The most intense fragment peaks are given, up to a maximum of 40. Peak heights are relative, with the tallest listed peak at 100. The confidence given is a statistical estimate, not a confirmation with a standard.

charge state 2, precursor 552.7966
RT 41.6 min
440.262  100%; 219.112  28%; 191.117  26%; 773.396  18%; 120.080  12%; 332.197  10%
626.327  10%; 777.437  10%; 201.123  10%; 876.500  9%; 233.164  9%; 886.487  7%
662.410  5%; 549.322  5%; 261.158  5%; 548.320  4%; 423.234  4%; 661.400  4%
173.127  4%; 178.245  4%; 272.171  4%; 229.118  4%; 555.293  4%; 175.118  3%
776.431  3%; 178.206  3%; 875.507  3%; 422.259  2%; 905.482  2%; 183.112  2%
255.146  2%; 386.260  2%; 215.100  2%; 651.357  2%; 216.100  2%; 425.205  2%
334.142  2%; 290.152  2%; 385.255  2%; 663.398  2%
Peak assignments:
175.12,y1 +R
440.26,y4 +PPA
555.29,y5 +D
626.33,y6 +A
773.40,y7 +F
886.49,y8 +L
219.11,b2 +AF
332.20,b3 +L
423.23,y4-NH3
191.12,a2
334.14,int. FAD
120.08,imm. F
Possible sequences:
1. AFLFADPPAR	98%
Modified residues: none
Mass error: +2.1 ppm
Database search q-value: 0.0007
Neutral mass: 1103.579 Da
Apparently also in the isolation window: EVVDLYIPR (2+, m/z 552.31): b2 229.12, y2 272.17, y3 385.26, y4 548.32, y5 661.40, y6 776.43

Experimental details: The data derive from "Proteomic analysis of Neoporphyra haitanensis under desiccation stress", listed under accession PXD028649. The sample is from Pyropia haitanensis. Freeze-dried thalli lysed in SDT buffer, acetone-precipitated, trypsin-digested, desalted; peptides fractionated and analysed by nano-LC (Easy-nLC 1200, PepMap C18) MS/MS on an Orbitrap Fusion Lumos; label-free quantification. Conditions of this sample: material: thalli; treatment: desiccation to 5% relative water content. The enzyme used for digestion was trypsin. MS instrument: Orbitrap Fusion Lumos | fragmentation: HCD.